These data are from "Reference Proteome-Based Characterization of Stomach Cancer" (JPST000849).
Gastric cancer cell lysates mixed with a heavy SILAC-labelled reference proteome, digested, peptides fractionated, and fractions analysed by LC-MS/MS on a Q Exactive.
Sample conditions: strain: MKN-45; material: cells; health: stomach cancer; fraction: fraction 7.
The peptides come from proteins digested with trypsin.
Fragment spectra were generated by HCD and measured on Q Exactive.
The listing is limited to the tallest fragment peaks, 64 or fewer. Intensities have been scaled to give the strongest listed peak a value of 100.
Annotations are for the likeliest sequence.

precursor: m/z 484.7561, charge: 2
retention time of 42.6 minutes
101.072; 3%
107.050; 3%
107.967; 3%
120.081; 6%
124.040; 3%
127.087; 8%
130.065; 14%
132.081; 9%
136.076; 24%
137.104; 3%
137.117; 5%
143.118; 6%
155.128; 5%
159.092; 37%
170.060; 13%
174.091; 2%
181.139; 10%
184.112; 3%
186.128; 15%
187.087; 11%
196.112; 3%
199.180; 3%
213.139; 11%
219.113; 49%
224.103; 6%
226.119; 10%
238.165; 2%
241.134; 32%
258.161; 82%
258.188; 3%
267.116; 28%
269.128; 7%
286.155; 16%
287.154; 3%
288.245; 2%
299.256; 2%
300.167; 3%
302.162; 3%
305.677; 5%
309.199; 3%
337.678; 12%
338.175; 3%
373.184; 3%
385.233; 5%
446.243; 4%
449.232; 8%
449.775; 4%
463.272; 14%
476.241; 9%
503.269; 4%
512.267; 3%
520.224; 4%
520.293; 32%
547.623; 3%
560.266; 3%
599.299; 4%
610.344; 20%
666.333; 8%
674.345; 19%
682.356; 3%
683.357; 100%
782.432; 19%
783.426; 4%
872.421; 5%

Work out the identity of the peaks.
- y1, 181.139
- y3, 309.199
- y5, 463.272
- y6, 520.293
- y7, 683.357
- y8, 782.432
- b2, 286.155
- y5-NH3, 446.243
- y6-NH3, 503.269
- y7-NH3, 666.333
- a2, 258.161
- parent-NH3 2+, 476.241
- imm(Y), 136.076
- imm(W), 159.092

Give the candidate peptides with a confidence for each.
{"WVYGPGGAR(+6)": "high, 99%"}

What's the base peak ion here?
The peak at m/z 683.357 is the ion y7, which here means the last 7 residues (YGPGGAR), charge 1+.